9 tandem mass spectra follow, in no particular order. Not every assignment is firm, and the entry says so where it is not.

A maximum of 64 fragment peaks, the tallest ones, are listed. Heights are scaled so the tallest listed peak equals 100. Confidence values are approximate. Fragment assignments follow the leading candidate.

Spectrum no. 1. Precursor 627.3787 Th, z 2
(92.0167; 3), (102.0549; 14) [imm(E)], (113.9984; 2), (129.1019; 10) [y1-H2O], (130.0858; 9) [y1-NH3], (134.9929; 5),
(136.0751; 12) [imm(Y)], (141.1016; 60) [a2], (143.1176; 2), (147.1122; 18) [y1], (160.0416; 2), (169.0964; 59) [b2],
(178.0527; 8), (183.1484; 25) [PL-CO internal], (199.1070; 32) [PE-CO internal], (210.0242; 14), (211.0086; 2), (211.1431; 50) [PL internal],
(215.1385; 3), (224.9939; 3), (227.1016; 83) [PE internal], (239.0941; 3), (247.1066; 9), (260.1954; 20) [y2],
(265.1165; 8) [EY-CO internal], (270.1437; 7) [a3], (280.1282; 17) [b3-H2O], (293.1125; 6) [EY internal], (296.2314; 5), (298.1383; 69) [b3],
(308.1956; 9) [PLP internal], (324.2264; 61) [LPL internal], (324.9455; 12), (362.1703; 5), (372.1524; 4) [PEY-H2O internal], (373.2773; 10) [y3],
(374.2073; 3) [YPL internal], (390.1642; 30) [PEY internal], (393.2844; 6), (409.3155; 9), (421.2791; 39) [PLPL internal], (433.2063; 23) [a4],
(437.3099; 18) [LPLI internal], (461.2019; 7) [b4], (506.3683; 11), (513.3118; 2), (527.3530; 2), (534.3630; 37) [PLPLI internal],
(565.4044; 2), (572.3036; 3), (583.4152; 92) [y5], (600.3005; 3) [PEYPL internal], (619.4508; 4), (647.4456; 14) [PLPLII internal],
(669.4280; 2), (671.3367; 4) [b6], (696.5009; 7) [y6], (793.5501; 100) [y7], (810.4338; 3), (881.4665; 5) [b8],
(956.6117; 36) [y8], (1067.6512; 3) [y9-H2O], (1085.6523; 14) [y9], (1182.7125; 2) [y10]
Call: APEYPLPLIIK
Estimated probability: 99%
Modifications: none; Elemental formula: C62H100N12O15; Explained intensity: 89%; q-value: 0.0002; Protein: Desmocollin-1 (DSC1, Q08554); Specificity: one end was not made by the enzyme; Stretches of unproven order: P7-L8

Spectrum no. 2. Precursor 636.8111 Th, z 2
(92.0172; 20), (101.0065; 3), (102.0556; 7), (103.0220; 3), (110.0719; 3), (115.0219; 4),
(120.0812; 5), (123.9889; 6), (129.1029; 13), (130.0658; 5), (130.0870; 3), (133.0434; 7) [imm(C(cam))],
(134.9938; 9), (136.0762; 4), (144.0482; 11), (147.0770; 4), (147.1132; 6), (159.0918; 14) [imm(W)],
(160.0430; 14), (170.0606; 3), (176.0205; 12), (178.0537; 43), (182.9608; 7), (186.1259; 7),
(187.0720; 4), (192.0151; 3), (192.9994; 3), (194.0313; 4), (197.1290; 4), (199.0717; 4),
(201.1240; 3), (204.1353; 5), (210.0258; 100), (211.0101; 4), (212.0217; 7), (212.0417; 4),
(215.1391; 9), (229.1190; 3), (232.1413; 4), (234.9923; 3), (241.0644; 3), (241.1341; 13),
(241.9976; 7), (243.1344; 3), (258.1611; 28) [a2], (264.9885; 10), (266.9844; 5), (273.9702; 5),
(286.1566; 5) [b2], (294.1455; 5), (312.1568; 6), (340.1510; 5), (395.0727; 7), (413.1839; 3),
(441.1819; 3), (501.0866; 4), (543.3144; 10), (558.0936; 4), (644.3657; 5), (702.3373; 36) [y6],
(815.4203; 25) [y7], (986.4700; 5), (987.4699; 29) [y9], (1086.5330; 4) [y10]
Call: WVGDLPNGRVC(+57.02)
Estimated probability: 65%

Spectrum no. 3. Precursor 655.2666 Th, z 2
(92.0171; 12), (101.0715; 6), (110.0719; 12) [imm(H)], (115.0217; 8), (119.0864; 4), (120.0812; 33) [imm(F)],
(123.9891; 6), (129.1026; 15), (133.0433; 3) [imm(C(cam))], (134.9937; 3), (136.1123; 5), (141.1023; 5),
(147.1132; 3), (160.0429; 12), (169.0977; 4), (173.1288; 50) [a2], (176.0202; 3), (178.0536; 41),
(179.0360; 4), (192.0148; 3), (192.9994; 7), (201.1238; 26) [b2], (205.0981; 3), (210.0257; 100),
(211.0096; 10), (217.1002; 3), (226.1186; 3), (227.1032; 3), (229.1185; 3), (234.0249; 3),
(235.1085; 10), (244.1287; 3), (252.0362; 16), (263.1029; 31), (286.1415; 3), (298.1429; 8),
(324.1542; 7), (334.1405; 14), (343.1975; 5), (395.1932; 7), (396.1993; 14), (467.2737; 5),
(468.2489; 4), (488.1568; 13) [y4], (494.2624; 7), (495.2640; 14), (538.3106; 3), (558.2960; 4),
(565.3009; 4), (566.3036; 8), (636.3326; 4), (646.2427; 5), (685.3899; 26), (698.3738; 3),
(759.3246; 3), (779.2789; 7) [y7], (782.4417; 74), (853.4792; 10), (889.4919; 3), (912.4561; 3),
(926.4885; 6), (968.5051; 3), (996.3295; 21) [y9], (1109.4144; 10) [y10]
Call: TVIGC(+57.02)SGFHGDC(+57.02)
Estimated probability: 45%

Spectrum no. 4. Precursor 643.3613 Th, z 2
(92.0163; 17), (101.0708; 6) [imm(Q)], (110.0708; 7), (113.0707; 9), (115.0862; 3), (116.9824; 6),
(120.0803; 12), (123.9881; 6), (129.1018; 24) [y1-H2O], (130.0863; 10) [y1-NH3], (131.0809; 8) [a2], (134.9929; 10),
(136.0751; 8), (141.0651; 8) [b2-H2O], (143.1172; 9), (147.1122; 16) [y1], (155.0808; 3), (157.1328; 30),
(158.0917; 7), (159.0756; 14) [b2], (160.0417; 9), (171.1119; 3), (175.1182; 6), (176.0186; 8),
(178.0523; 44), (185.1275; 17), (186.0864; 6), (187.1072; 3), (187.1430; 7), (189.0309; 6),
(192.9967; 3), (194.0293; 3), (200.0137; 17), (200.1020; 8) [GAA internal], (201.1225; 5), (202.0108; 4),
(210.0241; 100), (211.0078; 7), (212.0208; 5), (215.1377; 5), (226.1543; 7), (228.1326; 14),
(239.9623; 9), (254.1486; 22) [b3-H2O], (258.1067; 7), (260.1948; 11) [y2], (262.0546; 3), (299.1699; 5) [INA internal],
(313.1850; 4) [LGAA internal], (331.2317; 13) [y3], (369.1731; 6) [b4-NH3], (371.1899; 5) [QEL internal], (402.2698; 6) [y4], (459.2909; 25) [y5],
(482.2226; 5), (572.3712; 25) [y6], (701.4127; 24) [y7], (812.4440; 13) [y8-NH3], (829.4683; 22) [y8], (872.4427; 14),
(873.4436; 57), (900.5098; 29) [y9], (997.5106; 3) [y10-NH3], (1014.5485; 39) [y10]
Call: GTINAQELGAALK
Estimated probability: 99%
Modifications: none; Elemental formula: C55H96N16O19; Explained intensity: 41%; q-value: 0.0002; Protein: Calmodulin-like protein 5 (CALML5, Q9NZT1); Specificity: one end was not made by the enzyme; Stretches of unproven order: G1-T2

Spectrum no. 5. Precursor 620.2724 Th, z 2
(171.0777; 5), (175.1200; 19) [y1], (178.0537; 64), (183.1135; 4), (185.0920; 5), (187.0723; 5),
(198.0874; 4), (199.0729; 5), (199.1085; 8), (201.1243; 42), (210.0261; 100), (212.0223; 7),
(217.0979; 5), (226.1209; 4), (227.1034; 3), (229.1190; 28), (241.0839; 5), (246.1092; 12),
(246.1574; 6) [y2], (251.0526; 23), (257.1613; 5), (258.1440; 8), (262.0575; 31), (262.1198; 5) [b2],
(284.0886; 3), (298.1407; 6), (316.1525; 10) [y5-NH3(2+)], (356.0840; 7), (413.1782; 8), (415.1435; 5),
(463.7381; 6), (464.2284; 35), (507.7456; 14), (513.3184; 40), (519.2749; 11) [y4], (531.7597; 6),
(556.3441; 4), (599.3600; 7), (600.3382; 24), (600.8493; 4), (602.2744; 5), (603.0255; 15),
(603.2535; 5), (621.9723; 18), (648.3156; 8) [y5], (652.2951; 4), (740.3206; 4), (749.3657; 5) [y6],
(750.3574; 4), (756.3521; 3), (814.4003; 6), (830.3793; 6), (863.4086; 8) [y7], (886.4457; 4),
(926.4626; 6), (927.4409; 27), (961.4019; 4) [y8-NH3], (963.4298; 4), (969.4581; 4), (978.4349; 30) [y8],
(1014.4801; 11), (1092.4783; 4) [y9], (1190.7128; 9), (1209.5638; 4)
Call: FNDNTEC(+57.02)LAR
Estimated probability: 90%
Modifications: carbamidomethylation on C7; Elemental formula: C50H78N16O19S; Explained intensity: 14%; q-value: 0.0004; Protein: Lactotransferrin (LTF, P02788); Specificity: one end was not made by the enzyme; Stretches of unproven order: C7-L8

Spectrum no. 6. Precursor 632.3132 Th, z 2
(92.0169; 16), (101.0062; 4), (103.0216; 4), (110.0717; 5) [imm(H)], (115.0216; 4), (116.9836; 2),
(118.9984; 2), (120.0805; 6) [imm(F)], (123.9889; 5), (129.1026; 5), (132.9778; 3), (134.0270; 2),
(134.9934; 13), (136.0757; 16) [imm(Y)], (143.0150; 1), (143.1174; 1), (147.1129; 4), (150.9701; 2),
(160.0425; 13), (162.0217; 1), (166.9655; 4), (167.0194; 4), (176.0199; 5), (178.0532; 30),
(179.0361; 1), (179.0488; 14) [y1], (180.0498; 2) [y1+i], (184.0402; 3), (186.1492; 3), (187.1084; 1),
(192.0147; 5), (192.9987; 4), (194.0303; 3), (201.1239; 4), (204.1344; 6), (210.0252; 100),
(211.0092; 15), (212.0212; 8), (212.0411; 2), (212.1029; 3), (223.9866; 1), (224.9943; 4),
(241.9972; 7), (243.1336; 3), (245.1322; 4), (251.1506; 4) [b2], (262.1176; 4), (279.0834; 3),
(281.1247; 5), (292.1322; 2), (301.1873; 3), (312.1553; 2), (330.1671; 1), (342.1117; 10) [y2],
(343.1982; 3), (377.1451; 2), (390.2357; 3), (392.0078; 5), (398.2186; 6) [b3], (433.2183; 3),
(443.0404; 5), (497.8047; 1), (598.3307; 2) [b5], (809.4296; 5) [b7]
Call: IHFISPNIYC(+57.02)
Estimated probability: 80%

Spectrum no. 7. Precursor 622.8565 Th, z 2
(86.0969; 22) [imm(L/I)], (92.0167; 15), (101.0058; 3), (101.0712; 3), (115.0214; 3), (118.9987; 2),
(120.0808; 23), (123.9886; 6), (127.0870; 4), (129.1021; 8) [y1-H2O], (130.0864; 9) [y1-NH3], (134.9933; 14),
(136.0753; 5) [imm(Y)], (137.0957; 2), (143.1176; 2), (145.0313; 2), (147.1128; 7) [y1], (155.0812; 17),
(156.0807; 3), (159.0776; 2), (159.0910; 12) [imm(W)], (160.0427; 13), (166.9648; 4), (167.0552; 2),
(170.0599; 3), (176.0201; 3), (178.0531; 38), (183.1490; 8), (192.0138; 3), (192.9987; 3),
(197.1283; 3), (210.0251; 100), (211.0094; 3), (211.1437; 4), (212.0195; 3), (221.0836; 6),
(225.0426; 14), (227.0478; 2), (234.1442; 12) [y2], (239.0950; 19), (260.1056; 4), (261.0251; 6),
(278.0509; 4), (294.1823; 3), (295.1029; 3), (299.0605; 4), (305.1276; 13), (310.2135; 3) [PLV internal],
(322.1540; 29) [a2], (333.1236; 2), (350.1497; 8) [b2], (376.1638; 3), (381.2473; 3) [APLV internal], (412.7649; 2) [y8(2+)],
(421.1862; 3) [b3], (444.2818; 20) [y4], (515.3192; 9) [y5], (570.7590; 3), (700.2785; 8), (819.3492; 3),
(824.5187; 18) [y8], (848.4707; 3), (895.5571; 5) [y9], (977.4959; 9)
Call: WYAPLVAPISK
Estimated probability: 99%
Modifications: none; Elemental formula: C62H93N13O14; Explained intensity: 31%; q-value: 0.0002; Protein: N-acetylgalactosaminyltransferase 7 (GALNT7, Q86SF2); Specificity: one end was not made by the enzyme; Stretches of unproven order: W1-Y2, P4-V6, P8-I9

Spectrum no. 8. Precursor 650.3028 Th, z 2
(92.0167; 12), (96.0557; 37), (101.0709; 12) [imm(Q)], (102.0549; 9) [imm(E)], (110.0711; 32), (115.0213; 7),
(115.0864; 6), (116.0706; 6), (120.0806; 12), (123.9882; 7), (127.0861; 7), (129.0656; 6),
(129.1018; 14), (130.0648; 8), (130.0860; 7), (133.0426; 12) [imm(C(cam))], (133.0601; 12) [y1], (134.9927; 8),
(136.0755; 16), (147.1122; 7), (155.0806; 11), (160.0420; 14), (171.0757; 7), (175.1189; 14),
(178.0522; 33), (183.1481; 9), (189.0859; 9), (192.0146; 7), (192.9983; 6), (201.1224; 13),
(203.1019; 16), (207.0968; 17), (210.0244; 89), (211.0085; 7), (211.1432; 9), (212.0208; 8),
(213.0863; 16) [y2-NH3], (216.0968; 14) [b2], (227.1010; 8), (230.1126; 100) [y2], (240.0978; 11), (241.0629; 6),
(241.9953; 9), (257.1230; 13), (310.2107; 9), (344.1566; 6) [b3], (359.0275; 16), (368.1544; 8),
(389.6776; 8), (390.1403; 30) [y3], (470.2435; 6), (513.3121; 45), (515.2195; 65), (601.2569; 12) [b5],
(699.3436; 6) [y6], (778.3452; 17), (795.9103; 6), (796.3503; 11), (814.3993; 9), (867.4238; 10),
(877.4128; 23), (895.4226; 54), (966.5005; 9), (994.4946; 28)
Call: SQQQEPLVC(+57.02)PN
Estimated probability: 99%
Modifications: carbamidomethylation on C9; Elemental formula: C53H86N16O20S; Explained intensity: 22%; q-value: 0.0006; Specificity: one end was not made by the enzyme; Stretches of unproven order: S1-Q2, Q4-E5, P6-V8

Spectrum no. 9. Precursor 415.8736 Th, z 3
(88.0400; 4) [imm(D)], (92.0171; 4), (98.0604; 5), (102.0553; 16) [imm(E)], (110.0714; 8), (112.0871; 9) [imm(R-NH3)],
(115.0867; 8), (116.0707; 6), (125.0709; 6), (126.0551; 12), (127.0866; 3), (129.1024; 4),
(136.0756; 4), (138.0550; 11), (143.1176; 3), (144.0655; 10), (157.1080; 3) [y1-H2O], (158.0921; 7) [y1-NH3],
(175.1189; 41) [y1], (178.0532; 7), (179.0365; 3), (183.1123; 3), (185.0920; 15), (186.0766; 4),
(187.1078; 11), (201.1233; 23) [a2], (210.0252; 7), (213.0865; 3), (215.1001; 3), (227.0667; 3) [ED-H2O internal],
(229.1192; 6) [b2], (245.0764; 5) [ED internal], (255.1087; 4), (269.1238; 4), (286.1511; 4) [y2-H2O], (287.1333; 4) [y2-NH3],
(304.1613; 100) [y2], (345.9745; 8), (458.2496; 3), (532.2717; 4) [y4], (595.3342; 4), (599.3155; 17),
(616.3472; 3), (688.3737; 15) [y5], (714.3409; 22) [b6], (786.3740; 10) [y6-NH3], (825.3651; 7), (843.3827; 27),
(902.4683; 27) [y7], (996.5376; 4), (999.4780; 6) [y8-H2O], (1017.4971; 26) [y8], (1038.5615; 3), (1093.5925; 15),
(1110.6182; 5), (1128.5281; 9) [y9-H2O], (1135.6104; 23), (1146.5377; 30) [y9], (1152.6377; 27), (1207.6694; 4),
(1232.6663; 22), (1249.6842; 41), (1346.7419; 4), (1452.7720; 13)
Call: VEDVDRLDQ(+0.98)R
Estimated probability: 99%
Modifications: deamidation on Q9; Elemental formula: C50H84N16O21; Explained intensity: 50%; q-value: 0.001; Protein: Glycogen phosphorylase, muscle form (PYGM, P00489); Stretches of unproven order: V4-D5, L7-D8

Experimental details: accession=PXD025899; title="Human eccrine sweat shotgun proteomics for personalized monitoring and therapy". Sample: Homo sapiens. Enzymatic digestion was performed using trypsin. Instrument = Q Exactive Plus. The peak lists were processed by MaxQuant, which moves fragments of known charge to their 1+ m/z.